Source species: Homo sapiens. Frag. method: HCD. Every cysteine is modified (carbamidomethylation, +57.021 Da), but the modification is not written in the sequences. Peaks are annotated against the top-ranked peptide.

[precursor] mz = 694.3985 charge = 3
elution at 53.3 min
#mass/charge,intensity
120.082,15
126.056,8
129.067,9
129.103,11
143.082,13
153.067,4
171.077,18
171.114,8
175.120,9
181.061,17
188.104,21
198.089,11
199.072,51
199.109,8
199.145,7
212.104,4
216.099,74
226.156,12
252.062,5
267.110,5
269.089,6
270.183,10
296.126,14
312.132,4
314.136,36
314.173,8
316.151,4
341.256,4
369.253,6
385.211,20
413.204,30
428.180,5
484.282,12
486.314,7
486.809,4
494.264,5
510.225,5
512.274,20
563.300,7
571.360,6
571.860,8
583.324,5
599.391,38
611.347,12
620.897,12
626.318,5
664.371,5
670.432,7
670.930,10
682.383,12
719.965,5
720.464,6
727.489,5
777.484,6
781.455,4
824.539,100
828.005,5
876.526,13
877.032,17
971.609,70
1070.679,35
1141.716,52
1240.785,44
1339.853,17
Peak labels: 175.120 y1 +R; 599.391 y5; 727.489 y6 +K; 824.539 y7 +P; 971.609 y8 +F; 1070.679 y9 +V; 1141.716 y10 +A; 571.360 y10++; 1240.785 y11 +V; 620.897 y11++; 1339.853 y12 +V; 670.432 y12++; 719.965 y13++ +V; 777.484 y14++ +D; 828.005 y15++ +T; 876.526 y16++ +P; 216.099 b2 +NT; 198.089 b2-H2O; 199.072 b2-NH3; 312.132 b3-H2O; 188.104 a2; 171.114 int(VA); 199.109 int(PT); 199.145 int(VV); 212.104 int(NP); 226.156 int(PK); 270.183 int(VVA); 296.126 int(PTD-H2O); 314.136 int(PTD); 314.173 int(DVV); 316.151 int(TDV); 369.253 int(VVVA); 413.204 int(PTDV); 428.180 int(NPTD); 512.274 int(PTDVV); 611.347 int(PTDVVV); 120.082 Imm-F; 571.860 y10++ iso1; 670.930 y12++ iso1; 720.464 y13++ iso1; 877.032 y16++ iso1
First choice: NTNPTDVVVAVFPKPLITR (very strong)
Mods: none | Elemental formula: C95H157N25O27 | Calculated monoisotopic mass: 2080.1681 Da | Error: +2.7 ppm | Protein: Neuropilin-1 (NRP1, O14786) | Location: 384-402 | Species: Homo sapiens | Measured neutral mass: 2080.174 Da